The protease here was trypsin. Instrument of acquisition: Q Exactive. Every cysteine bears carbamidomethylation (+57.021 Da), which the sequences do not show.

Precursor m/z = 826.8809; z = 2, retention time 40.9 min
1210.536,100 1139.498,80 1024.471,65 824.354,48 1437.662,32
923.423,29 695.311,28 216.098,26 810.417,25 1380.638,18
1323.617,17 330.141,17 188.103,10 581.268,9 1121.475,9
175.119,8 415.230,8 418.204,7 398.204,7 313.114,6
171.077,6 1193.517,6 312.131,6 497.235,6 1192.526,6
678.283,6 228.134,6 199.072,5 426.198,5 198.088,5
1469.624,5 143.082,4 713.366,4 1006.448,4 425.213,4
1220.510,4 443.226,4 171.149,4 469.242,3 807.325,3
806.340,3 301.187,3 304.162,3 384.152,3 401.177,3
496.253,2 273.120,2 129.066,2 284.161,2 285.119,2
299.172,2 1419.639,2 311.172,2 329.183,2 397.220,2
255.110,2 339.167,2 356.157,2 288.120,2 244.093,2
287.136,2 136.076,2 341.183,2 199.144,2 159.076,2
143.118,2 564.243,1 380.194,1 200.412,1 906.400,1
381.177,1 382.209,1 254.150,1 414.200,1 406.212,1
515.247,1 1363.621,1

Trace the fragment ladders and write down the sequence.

The precursor at m/z 826.8809, charge 2+, has a neutral mass of 1651.747 Da.

From the C-terminus, the y series, with water plus one proton (19.018) as its origin:
y1 175.119: +156.101 = R
y2 304.162: +129.043 = E
y3 418.204: +114.042 = N
y4 581.268: +163.064 = Y
y5 695.311: +114.043 = N
y6 824.354: +129.043 = E
y7 923.423: +99.069 = V
y8 1024.471: +101.048 = T
y9 1139.498: +115.027 = D
y10 1210.536: +71.038 = A
y11 1323.617: +113.081 = L/I
y12 1380.638: +57.021 = G
y13 1437.662: +57.024 = G
Mass difference, last y ion to MH+: 215.09 = possibly N + T, or Q + S

Starting from a proton (1.007), the b series reads from the N-terminus:
b2 216.098: +215.091 = possibly N + T, or Q + S
b3 273.120: +57.022 = G
b4 330.141: +57.021 = G
b5 443.226: +113.085 = L/I

These singly charged ions give only part of the sequence: <gap 215.091>GGLADTVENYNER. Mass does not tell L from I, so L stands for either.

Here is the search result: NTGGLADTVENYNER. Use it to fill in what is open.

Gap 215.091 -> NT (215.091)
Calculated mass 1651.744 Da; observed 1651.747 Da.

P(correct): 99%
Peak annotations:
m/z 136.076: imm(Y)
m/z 159.076: internal-TG
m/z 175.119: y(1)
m/z 188.103: a(2)
m/z 198.088: b(2)-H2O
m/z 199.072: b(2)-NH3
m/z 216.098: b(2)
m/z 228.134: internal-GGL
m/z 244.093: internal-EN
m/z 255.110: b(3)-H2O
m/z 273.120: b(3)
m/z 287.136: y(2)-NH3
m/z 288.120: internal-ADT
m/z 299.172: internal-GGLA
m/z 304.162: y(2)
m/z 312.131: b(4)-H2O
m/z 313.114: b(4)-NH3
m/z 329.183: internal-TGGL
m/z 330.141: b(4)
m/z 401.177: y(3)-NH3
m/z 415.230: a(5)
m/z 418.204: y(3)
m/z 425.213: b(5)-H2O
m/z 426.198: b(5)-NH3
m/z 443.226: b(5)
m/z 496.253: b(6)-H2O
m/z 497.235: b(6)-NH3
m/z 564.243: y(4)-NH3
m/z 581.268: y(4)
m/z 678.283: y(5)-NH3
m/z 695.311: y(5)
m/z 806.340: y(6)-H2O
m/z 807.325: y(6)-NH3
m/z 824.354: y(6)
m/z 906.400: y(7)-NH3
m/z 923.423: y(7)
m/z 1024.471: y(8)
m/z 1139.498: y(9)
m/z 1192.526: y(10)-H2O
m/z 1193.517: y(10)-NH3
m/z 1210.536: y(10)
m/z 1323.617: y(11)
m/z 1363.621: y(12)-NH3
m/z 1380.638: y(12)
m/z 1419.639: y(13)-H2O
m/z 1437.662: y(13)